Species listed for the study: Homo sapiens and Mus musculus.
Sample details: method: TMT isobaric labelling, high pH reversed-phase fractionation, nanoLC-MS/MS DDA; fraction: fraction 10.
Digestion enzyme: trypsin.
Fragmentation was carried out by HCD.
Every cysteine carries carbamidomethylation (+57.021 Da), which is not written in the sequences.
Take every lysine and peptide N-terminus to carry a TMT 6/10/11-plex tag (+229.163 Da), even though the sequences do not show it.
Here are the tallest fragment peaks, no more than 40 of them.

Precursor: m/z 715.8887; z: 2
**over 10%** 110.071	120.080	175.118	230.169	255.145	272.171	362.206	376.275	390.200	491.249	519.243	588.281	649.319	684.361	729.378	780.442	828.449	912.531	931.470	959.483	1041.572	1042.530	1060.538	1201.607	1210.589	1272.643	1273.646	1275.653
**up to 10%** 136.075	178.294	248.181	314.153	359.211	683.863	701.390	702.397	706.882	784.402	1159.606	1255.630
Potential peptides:
- CEPIVMTVPR - secure
PTMs: only the fixed ones; Formula: C59[13C]4H108N15[15N]O17S2; Mass error: +0.3 ppm; Explained intensity: 54%; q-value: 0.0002
Annotated peaks:
| m/z | ion |
|---|---|
| 230.169 | cleaved tag |
| 912.531 | y8 |
| 519.243 | b2 |
| 828.449 | b5 |
| 729.378 | b4 |
| 255.145 | y2-NH3 |
| 390.200 | b1 |
| 272.171 | y2 |
| 175.118 | y1 |
| 491.249 | a2 |
| 1041.572 | y9 |
| 1042.530 | b7-H2O |
| 1060.538 | b7 |
| 959.483 | b6 |
| 362.206 | a1 |
| 706.882 | p-H2O 2+ |
| 702.397 | y6 |
| 1159.606 | b8 |